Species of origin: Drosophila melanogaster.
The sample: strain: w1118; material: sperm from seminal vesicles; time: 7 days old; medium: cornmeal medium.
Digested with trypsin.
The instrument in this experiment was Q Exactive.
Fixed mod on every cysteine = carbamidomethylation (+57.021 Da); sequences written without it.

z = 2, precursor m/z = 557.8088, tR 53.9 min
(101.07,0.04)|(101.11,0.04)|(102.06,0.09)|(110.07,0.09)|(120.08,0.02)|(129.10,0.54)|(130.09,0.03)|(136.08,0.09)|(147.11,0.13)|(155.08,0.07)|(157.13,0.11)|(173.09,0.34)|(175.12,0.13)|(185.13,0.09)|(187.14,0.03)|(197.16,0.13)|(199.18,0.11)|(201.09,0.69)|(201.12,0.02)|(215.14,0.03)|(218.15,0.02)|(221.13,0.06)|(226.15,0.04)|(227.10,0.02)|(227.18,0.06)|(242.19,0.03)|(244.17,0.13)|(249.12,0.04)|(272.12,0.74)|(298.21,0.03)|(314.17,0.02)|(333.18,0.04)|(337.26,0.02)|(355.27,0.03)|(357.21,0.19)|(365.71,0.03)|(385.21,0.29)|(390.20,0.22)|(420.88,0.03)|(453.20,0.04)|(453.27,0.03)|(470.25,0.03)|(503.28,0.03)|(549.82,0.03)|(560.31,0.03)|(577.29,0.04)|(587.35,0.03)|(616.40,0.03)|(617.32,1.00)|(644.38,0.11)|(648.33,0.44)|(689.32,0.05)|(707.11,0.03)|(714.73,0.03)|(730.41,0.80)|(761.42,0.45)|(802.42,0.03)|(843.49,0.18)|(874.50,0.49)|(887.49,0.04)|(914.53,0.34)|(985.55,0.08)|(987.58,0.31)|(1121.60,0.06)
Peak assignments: 147.11 = y1 +K, 333.18 = y3 +GE, 390.20 = y4 +G, 503.28 = y5 +L, 560.31 = y6 +G, 617.32 = y7 +G, 730.41 = y8 +I, 365.71 = y8++, 843.49 = y9 +L, 914.53 = y10 +A, 201.09 = b2 +AE, 272.12 = b3 +A, 385.21 = b4 +L, 129.10 = y1-H2O, 130.09 = y1-NH3, 173.09 = a2, 357.21 = a4, 157.13 = internal AL-CO, 185.13 = internal AL, 199.18 = internal LI-CO, 227.18 = internal LI, 298.21 = internal ALI, 314.17 = internal EAL, 101.11 = immonium K, 102.06 = immonium E
Sequence: AEALIGGLGGEK (almost certain, 99%)
Chemical formula: C48H83N13O17; Theoretical neutral mass: 1113.6030 Da; Explained intensity: 64%; Bond coverage: 9 of 11; Organism: Drosophila melanogaster